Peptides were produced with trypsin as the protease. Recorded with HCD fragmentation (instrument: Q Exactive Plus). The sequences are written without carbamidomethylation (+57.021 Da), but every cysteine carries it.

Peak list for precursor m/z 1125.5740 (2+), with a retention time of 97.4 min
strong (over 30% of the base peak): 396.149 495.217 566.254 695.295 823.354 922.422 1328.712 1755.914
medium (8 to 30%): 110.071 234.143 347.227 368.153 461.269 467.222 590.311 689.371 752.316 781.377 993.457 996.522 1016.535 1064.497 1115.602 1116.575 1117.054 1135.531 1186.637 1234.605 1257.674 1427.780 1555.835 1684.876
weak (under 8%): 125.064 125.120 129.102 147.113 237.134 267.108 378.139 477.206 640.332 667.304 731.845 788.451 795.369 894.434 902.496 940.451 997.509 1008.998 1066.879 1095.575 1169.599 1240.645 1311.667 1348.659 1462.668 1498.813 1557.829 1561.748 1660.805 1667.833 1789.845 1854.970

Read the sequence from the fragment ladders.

The precursor is at m/z 1125.5740, its charge is 2+, and its neutral mass is 2249.133 Da.

y series, C-terminal residue first, counted from water plus a proton (19.018):
y1 147.113: +128.095 = K
y2 234.143: +87.030 = S
y3 347.227: +113.084 = L/I
y4 461.269: +114.042 = N
y5 590.311: +129.042 = E
y7 788.451: +198.140 = maybe V + V
y8 902.496: +114.045 = N
y9 1016.535: +114.039 = N
y10 1115.602: +99.067 = V
y11 1186.637: +71.035 = A
y12 1257.674: +71.037 = A
y13 1328.712: +71.038 = A
y14 1427.780: +99.068 = V
y15 1498.813: +71.033 = A
y16 1555.835: +57.022 = G
y17 1684.876: +129.041 = E
y18 1755.914: +71.038 = A
y19 1854.970: +99.056 = V
From the final y ion to the full peptide (MH+): 395.17 = an unresolved gap

b ions in order from the N-terminus, measured from a proton (1.007):
b ion 396.149: +395.142 = an unresolved gap
b ion 495.217: +99.068 = V
b ion 566.254: +71.037 = A
b ion 695.295: +129.041 = E
b ion 752.316: +57.021 = G
b ion 823.354: +71.038 = A
b ion 922.422: +99.068 = V
b ion 993.457: +71.035 = A
b ion 1064.497: +71.040 = A
b ion 1135.531: +71.034 = A
b ion 1234.605: +99.074 = V
b ion 1561.748: +327.143 = an unresolved gap
b ion 1660.805: +99.057 = V

Given the precursor mass, the b ion at 1561.748 and the y ion at 788.451 break bonds that are 99.05 apart: V

Reading, N- to C-terminus: <395.142>VAEGAVAAAVNNVVENLSK (unresolved stretches are given as masses). Leu and Ile weigh the same, so both are written L.

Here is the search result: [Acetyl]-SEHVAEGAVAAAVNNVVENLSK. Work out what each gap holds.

395.142 = [Acetyl]-SEH (calculated 395.144)
Total: 2249.129 Da calculated, 2249.133 Da from the precursor.

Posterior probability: 99%
What each peak is:
- 110.071: immonium H
- 129.102: y1-H2O
- 147.113: y1
- 234.143: y2
- 237.134: int(HV)
- 267.108: int(EH)
- 347.227: y3
- 368.153: a3
- 378.139: b3-H2O
- 396.149: b3
- 461.269: y4
- 467.222: a4
- 477.206: b4-H2O
- 495.217: b4
- 566.254: b5
- 590.311: y5
- 667.304: a6
- 695.295: b6
- 731.845: b15++
- 752.316: b7
- 781.377: b16++
- 788.451: y7
- 823.354: b8
- 902.496: y8
- 922.422: b9
- 993.457: b10
- 996.522: y20++
- 1008.998: b20++
- 1016.535: y9
- 1064.497: b11
- 1115.602: y10
- 1117.054: precursor-NH3++
- 1135.531: b12
- 1169.599: y11-NH3
- 1186.637: y11
- 1234.605: b13
- 1240.645: y12-NH3
- 1257.674: y12
- 1328.712: y13
- 1427.780: y14
- 1498.813: y15
- 1555.835: y16
- 1561.748: b16
- 1660.805: b17
- 1684.876: y17
- 1755.914: y18
- 1854.970: y19